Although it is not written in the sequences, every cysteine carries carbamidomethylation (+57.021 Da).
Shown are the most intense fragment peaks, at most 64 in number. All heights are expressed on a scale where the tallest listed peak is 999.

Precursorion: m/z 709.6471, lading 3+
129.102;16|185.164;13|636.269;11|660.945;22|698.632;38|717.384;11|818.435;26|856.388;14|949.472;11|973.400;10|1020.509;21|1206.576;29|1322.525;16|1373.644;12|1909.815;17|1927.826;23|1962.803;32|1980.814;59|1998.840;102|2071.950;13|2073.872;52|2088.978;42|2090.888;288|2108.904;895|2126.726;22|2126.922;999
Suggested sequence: QAQQERDELADEIANSSGK, carrying a calcium ion in place of two protons (+37.947 Da) at an undetermined site (confidence 0.40)
Precursor neutral mass: 2125.919 Da
Peaks accounted for: {"y12^2": 636.269, "y17": 1927.826, "b7": 856.388, "b11": 1322.525, "b18": 1980.814, "y1-18": 129.102, "y17-18": 1909.815, "b18-18": 1962.803, "precursor": 2126.922}

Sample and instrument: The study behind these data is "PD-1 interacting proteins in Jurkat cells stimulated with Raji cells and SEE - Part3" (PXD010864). Sampled organism(s): Homo sapiens. Sample conditions: strain: Jurkat T cells with Raji B cells; material: cell lysate; extract: Strep-Tactin affinity purification of PD-1 complexes. Digestion was done with trypsin. Spectra were acquired on Orbitrap Fusion Lumos. Charge deconvolution was applied to those fragments whose charge was readable.